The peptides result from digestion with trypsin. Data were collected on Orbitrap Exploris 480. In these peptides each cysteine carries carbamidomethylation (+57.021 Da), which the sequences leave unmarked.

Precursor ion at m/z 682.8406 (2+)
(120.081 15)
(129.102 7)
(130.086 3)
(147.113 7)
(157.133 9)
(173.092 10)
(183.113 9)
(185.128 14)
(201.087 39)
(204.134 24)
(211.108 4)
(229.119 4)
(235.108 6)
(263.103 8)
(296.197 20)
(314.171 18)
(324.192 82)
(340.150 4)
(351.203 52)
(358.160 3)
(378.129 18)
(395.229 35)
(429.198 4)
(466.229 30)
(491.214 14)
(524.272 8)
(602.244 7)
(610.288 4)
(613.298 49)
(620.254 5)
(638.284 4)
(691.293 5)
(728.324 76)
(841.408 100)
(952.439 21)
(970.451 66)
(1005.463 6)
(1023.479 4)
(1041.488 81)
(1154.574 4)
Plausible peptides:
- [-17.0265]-QVIAELDFDFGK (0.99)
PTMs: cyclisation to pyroglutamate on the N-terminus
Formula: C64H93N13O20
Theoretical neutral mass: 1363.6660 Da
Mass error: +0.5 ppm
Cleavages seen: 10 of 11
Order not shown by the fragments: Q1-V2
Annotation: imm(F) at 120.081; y1-H2O+ at 129.102; y1-NH3+ at 130.086; y1+ at 147.113; internal IA-CO at 157.133; internal AE-CO at 173.092; a2+ at 183.113; internal IA at 185.128; internal AE at 201.087; y2+ at 204.134; b2+ at 211.108; internal LD at 229.119; internal DF-CO at 235.108; internal DF at 263.103; a3+ at 296.197; internal IAE at 314.171; b3+ at 324.192; internal ELD-H2O at 340.150; y3+ at 351.203; internal ELD at 358.160; internal DFD at 378.129; b4+ at 395.229; internal AELD at 429.198; y4+ at 466.229; internal LDFD at 491.214; b5+ at 524.272; y5+ at 613.298; y6+ at 728.324; y7+ at 841.408; y8-H2O+ at 952.439; y8+ at 970.451; y9-H2O+ at 1023.479; y9+ at 1041.488; y10+ at 1154.574